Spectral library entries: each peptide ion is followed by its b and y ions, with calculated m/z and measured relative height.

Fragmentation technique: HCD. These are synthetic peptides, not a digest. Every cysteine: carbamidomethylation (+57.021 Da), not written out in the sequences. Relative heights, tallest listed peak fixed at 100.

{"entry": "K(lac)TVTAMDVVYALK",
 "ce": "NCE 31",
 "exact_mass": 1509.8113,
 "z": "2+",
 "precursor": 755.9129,
 "mz_values": [147.113,260.197,302.171,331.234,401.239,410.199,459.734,494.297,502.287,509.268,573.324,593.366,692.434,704.365,807.461,819.392,918.460,938.502,1009.539,1017.529,1110.586,1209.655,1251.629,1310.702],
 "intensity_values": [24.8,24.0,100.0,24.9,29.2,0.9,2.0,39.8,12.1,2.6,1.7,19.2,15.8,2.2,18.5,5.7,7.6,25.3,29.2,1.2,69.9,63.4,0.8,21.8],
 "label": ["y1","y2","b2","y3","b3","b7^2","b8^2","y4","b4","b9^2","b5","y5","y6","b6","y7","b7","b8","y8","y9","b9","y10","y11","b11","y12"]}

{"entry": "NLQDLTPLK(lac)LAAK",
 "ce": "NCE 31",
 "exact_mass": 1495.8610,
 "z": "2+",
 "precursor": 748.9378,
 "mz_values": [147.113,218.150,228.134,289.187,356.193,402.271,457.289,471.220,548.306,602.387,604.848,685.352,691.916,715.471,812.524,913.572,1026.656,1095.604,1141.683,1269.741,1279.726],
 "intensity_values": [59.7,33.9,43.5,28.5,26.6,22.9,3.1,18.8,1.1,20.6,1.2,6.9,0.5,4.3,100.0,37.5,9.9,2.5,14.0,26.4,1.1],
 "label": ["y1","y2","b2","y3","b3","y4","y8^2","b4","b9^2","y5","b10^2","b6","y12^2","y6","y7","y8","y9","b9","y10","y11","b11"]}

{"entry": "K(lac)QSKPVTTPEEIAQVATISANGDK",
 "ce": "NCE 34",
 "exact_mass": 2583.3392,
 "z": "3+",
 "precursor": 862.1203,
 "mz_values": [147.113,319.161,329.182,416.214,544.309,584.814,591.273,649.335,704.357,705.877,740.430,841.478,942.525,1297.663,1410.747],
 "intensity_values": [33.9,29.6,32.4,13.8,8.9,7.8,78.6,50.8,100.0,9.4,9.8,8.8,52.7,23.8,11.9],
 "label": ["y1","y3","b2","b3","b4","b10^2","y6","b11^2","y7","b12^2","b6","b7","b8","b11","b12"]}